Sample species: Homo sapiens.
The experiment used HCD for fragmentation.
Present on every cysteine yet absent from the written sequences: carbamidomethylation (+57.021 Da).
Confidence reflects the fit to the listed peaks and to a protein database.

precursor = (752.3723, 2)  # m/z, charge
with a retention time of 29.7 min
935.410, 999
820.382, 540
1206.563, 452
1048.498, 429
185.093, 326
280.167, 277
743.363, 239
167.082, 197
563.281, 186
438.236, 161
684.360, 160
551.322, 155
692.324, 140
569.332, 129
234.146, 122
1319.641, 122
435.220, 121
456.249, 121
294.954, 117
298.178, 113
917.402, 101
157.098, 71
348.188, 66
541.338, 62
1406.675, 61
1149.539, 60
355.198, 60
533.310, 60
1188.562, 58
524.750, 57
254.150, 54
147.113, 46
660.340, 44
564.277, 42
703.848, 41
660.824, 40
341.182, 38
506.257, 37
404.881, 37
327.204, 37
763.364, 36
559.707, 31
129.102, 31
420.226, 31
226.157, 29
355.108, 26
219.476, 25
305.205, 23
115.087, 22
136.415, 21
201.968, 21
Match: PSLGTLN(+0.98)GAEGASNSK (prob. 99%)
Modifications: deamidation on N7; Formula: C61H102N18O26; Calculated monoisotopic mass: 1502.7213 Da; Error: +5.8 ppm; Share of listed intensity explained: 90%; Taxon: Homo sapiens
Annotated peaks: y1-18 = 129.10; y1 = 147.11; a2 = 157.10; b2-18 = 167.08; b2 = 185.09; y2 = 234.15; b3-18 = 280.17; b3 = 298.18; a4 = 327.20; y3 = 348.19; b4 = 355.20; y4 = 435.22; b5-18 = 438.24; b5 = 456.25; y5 = 506.26; y11^2 = 524.75; a6 = 541.34; b6-18 = 551.32; y6 = 563.28; b6 = 569.33; b7 = 684.36; y7 = 692.32; y15^2 = 703.85; prec-18^2 = 743.36; y8 = 763.36; y9 = 820.38; y10-18 = 917.40; y10 = 935.41; y11 = 1048.50; y12 = 1149.54; y13-18 = 1188.56; y13 = 1206.56; y14 = 1319.64; y15 = 1406.68